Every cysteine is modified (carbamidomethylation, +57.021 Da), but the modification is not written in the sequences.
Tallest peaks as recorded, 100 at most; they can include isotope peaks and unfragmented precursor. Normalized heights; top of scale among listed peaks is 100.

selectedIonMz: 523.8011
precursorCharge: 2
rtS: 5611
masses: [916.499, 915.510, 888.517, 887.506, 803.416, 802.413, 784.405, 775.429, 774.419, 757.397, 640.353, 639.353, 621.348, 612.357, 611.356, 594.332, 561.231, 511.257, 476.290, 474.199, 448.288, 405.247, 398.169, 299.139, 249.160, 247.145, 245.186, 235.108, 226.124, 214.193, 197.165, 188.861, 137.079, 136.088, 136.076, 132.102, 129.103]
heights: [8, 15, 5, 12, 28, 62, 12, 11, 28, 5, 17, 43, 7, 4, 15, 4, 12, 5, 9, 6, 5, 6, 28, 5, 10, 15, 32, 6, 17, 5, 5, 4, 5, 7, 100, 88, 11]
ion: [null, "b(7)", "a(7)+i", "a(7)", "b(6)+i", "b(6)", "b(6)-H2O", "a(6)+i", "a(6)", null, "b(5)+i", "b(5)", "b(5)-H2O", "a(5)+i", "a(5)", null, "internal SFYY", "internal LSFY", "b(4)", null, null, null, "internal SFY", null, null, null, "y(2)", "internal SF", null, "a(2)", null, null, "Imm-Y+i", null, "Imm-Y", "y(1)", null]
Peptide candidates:
1. KLSFYYLI: 95%
Modifications: none; Monoisotopic mass: 1045.5848 Da; Matched intensity: 83%; Bonds covered: 4 of 7; Protein: Alpha-2-macroglobulin (A2M, P01023); Measured neutral mass: 1045.588 Da

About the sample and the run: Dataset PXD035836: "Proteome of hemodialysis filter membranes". The biological source of the sample is Homo sapiens. Sample conditions: material: hemodialysis membrane eluate; clinical group: end stage renal disease; treatment: hemodialysis; extract: chaotropic buffer elution; time: day 5; method: Orbitrap Exploris 480 with FAIMS. Peptides were produced with trypsin as the protease. Fragmented by HCD.